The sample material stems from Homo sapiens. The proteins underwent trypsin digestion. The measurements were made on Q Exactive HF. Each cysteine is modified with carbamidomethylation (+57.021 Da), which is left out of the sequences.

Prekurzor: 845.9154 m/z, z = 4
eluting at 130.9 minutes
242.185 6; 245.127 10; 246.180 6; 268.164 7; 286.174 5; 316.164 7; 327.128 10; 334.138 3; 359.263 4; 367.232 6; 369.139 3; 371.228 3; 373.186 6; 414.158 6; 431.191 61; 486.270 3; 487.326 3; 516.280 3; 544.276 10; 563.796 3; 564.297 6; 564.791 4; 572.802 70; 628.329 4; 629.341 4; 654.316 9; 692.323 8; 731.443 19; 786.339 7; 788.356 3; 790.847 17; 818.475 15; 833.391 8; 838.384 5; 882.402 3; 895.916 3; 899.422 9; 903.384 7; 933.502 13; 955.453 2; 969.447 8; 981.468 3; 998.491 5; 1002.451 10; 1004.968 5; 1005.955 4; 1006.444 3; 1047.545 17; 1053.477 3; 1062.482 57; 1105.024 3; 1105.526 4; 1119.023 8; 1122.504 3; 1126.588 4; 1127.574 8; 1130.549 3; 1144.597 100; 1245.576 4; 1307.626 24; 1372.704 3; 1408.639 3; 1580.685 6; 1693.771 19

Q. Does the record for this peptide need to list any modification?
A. No, none.

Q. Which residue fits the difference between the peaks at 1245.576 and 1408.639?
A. The interval measures 163.063 and matches tyrosine (Y), residue mass 163.063.

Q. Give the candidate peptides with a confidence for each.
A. LKEQECDVKDYGDLPFADIPNDSPFQIVK
P(correct): 99%
Other possibilities: none close

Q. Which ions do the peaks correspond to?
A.
246.180 y2+
359.263 y3+
487.326 y4+
731.443 y6+
818.475 y7+
933.502 y8+
1047.545 y9+
1144.597 y10+
572.802 y10++
629.341 y11++
1372.704 y12+
242.185 b2+
371.228 b3+
628.329 b5+
788.356 b6+
903.384 b7+
1002.451 b8+
1130.549 b9+
1245.576 b10+
1408.639 b11+
1580.685 b13+
790.847 b13++
1693.771 b14+
895.916 b15++
969.447 b16++
1004.968 b17++
1062.482 b18++
1119.023 b19++
1126.588 y10-H2O+
1127.574 y10-NH3+
563.796 y10-H2O++
838.384 b14-H2O++
1053.477 b18-H2O++
245.127 internal PF
316.164 internal PFA
327.128 internal PND
334.138 internal FAD
373.186 internal PFQ
414.158 internal PNDS
431.191 internal PFAD
486.270 internal PFQI
544.276 internal PFADI

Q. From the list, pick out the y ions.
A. y2, y3, y4, y6, y7, y8, y9, y10, y11 and y12.

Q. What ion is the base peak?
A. m/z 1144.597 = y10+; the last 10 residues (PNDSPFQIVK), charge 1+.

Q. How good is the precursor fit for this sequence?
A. Calculated m/z 845.9143 implies an error of +1.3 ppm.